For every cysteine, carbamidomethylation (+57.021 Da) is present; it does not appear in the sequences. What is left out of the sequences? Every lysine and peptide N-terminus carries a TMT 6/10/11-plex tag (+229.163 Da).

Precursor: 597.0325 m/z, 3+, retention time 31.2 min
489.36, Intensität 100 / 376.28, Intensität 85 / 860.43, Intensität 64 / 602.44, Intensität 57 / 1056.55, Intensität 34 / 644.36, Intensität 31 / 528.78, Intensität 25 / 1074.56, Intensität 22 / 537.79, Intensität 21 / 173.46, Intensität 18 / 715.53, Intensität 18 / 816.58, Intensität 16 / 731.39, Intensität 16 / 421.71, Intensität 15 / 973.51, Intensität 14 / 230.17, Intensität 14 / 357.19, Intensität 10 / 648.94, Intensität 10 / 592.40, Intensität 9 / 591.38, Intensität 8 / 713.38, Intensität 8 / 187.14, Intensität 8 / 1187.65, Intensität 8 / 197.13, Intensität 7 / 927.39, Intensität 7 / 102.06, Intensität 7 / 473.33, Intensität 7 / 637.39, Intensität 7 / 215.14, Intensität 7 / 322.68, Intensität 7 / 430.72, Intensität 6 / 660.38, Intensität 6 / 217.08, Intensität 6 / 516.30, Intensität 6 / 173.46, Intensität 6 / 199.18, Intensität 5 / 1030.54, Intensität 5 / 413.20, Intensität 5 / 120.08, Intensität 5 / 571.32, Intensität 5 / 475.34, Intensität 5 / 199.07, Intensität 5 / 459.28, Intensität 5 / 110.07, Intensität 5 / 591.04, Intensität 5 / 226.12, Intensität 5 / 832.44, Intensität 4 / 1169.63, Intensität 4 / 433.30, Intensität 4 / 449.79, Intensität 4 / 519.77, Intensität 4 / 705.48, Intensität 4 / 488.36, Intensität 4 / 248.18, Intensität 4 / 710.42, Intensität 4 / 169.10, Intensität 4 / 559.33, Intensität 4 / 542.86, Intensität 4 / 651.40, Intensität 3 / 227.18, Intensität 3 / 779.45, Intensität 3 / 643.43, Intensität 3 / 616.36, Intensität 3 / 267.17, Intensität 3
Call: TQGQSELTLLLK
P(correct): 99%
Mods: only the fixed ones; Calculated monoisotopic mass: 1788.0762 Da; Precursor error: -0.3 ppm; Share of listed intensity explained: 69%; Protein: eIF5-mimic protein 2 (BZW1, Q7L1Q6); Taxon: Homo sapiens; Measured neutral mass: 1788.076 Da; Termini: one end was not made by the enzyme
Annotated peaks: {"376.28": "y1", "489.36": "y2", "602.44": "y3", "715.53": "y4", "816.58": "y5", "459.28": "b2", "516.30": "b3", "644.36": "b4", "731.39": "b5", "860.43": "b6", "973.51": "b7", "1074.56": "b8", "1187.65": "b9", "713.38": "b5-H2O", "1056.55": "b8-H2O", "1169.63": "b9-H2O", "616.36": "a4", "832.44": "a6", "187.14": "int LT-CO", "197.13": "int LT-H2O", "199.07": "int SE-H2O", "199.18": "int LL-CO", "215.14": "int LT", "217.08": "int SE", "227.18": "int LL", "102.06": "E immonium", "230.17": "whole tag"}

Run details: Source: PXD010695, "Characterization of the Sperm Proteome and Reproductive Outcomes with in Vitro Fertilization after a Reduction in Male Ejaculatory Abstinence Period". The sample is from Homo sapiens. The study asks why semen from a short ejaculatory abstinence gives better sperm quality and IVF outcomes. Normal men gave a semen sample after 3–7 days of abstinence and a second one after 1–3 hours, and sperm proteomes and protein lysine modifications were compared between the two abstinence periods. The sample: material: sperm from semen; clinical group: normal. The proteins underwent trypsin digestion. Fragmentation was carried out by HCD, with Orbitrap Fusion as the instrument.